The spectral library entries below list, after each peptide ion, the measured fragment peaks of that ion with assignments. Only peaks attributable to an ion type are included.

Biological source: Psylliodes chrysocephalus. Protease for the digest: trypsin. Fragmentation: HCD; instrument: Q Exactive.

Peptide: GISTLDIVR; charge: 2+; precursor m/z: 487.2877
mz:72.081 int:64 immonium V
mz:86.097 int:501 immonium L/I
mz:143.118 int:1000 a2
mz:171.113 int:306 b2
mz:175.119 int:138 y1
mz:240.134 int:43 b3-18
mz:258.145 int:58 b3
mz:341.182 int:39 b4-18
mz:387.271 int:104 y3
mz:502.298 int:187 y4
mz:615.383 int:174 y5
mz:698.419 int:62 y6-18
mz:716.433 int:101 y6
mz:803.462 int:388 y7
Confidence in the match: 99%

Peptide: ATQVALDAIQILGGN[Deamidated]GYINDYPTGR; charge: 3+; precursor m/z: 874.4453
mz:200.140 int:108 internal-QV-28
mz:228.134 int:131 internal-QV
mz:242.150 int:192 internal-IQ
mz:283.140 int:224 b3-18
mz:287.099 int:93 internal-GGN[Deamidated]G
mz:299.171 int:387 internal-QVA
mz:300.157 int:94 internal-ALD
mz:301.150 int:237 b3
mz:313.188 int:129 internal-AIQ
mz:355.235 int:96 internal-IQI
mz:400.221 int:222 b4
mz:428.213 int:116 internal-DAIQ
mz:430.241 int:891 y4
mz:471.259 int:201 b5
mz:584.339 int:236 b6
mz:593.305 int:658 y5
mz:699.373 int:137 b7
mz:708.330 int:195 y6
mz:752.396 int:119 b8-18
mz:770.407 int:437 b8
mz:822.374 int:604 y7
mz:865.476 int:97 b9-18
mz:883.491 int:273 b9
mz:935.458 int:493 y8
mz:1011.554 int:223 b10
mz:1076.040 int:114 y20(2+)
mz:1098.527 int:168 y9
mz:1124.628 int:162 b11
mz:1155.551 int:272 y10
mz:1270.576 int:153 y11
mz:1327.589 int:261 y12
mz:1367.611 int:91 y13-17
mz:1384.618 int:1000 y13
mz:1497.702 int:330 y14
Confidence in the match: 99%